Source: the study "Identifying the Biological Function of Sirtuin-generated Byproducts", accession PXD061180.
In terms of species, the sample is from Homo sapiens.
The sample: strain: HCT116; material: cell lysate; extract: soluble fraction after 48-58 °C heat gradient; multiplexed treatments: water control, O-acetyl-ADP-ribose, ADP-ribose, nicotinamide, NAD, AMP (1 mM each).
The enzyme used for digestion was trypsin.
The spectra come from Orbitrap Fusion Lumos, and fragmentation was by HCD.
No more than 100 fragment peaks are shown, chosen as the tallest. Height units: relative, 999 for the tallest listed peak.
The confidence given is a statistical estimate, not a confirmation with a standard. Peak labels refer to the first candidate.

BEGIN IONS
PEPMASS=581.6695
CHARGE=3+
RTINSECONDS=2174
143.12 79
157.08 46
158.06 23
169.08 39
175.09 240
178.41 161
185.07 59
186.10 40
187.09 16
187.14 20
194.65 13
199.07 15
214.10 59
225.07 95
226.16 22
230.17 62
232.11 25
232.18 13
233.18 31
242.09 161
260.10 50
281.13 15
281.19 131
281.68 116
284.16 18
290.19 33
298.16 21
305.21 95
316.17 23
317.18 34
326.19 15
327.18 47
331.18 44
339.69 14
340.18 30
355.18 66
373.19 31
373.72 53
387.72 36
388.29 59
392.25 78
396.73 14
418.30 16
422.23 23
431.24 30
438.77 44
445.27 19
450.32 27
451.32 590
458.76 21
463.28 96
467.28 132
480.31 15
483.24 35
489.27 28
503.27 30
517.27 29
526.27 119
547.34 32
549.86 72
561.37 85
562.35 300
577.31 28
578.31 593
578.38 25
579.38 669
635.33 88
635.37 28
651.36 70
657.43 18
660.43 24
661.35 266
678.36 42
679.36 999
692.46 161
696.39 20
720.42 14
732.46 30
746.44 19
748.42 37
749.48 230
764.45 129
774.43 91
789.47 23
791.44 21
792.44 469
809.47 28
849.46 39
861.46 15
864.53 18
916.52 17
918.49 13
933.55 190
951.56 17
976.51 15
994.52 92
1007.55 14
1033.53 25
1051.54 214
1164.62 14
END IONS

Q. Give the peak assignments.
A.
451.32  y_1
226.16  y_1²⁺
579.38  y_2
290.19  y_2²⁺
692.46  y_3
749.48  y_4
951.56  y_5
392.25  b_1
463.28  b_2
578.31  b_3
679.36  b_4
792.44  b_5
994.52  b_6
1051.54  b_7
1164.62  b_8
561.37  y_2-H2O
562.35  y_2-NH3
281.68  y_2-NH3²⁺
732.46  y_4-NH3
445.27  b_2-H2O
661.35  b_4-H2O
774.43  b_5-H2O
976.51  b_6-H2O
1033.53  b_7-H2O
651.36  a_4
764.45  a_5
232.11  internal-W[Oxidation]G-CO
260.10  internal-W[Oxidation]G
316.17  internal-LW[Oxidation]
373.19  internal-LW[Oxidation]G
305.21  whole tag

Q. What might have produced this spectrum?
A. [TMTpro]-SADTLW[Oxidation]GIQK[TMTpro] 0.90

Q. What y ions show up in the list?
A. y1, y2, y3, y4 and y5.

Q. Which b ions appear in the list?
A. b1, b2, b3, b4, b5, b6, b7 and b8.